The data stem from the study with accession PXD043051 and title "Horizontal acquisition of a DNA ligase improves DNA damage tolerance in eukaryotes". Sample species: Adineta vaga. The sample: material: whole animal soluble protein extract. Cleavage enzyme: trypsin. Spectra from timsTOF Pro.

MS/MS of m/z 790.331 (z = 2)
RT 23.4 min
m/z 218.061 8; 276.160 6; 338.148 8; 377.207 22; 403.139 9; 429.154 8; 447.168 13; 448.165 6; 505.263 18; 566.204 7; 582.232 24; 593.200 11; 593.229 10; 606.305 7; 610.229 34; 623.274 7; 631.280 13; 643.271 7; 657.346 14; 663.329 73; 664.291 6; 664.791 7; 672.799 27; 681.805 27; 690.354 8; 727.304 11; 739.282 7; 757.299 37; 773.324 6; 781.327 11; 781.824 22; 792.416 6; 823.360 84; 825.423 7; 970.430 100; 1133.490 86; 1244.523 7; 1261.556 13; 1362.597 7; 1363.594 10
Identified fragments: y2 +EK at 276.160 | y3 +T at 377.207 | y4 +Q at 505.263 | y5 +T at 606.305 | y6 +G at 663.329 | y7 +C(cam) at 823.360 | y8 +F at 970.430 | y9 +Y at 1133.490 | y10 +Q at 1261.556 | y10++ at 631.280 | y11 +T at 1362.597 | y11++ at 681.805 | b2 +GC(cam) at 218.061 | b4 +TQ at 447.168 | b5 +Y at 610.229 | b6 +F at 757.299 | y10-NH3 at 1244.523 | y11-H2O++ at 672.799 | b4-H2O at 429.154 | b5-NH3 at 593.200 | b6-H2O at 739.282 | a5 at 582.232 | prec-H2O++ at 781.327 | prec-NH3++ at 781.824 | y11 isotope at 1363.594
Peptide matches:
1) GC(cam)TQYFC(cam)GTQTEK (prob. 99%)
Mods: carbamidomethylation on C2 and carbamidomethylation on C7; Monoisotopic mass: 1578.6443 Da; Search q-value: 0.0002; Neutral mass: 1578.647 Da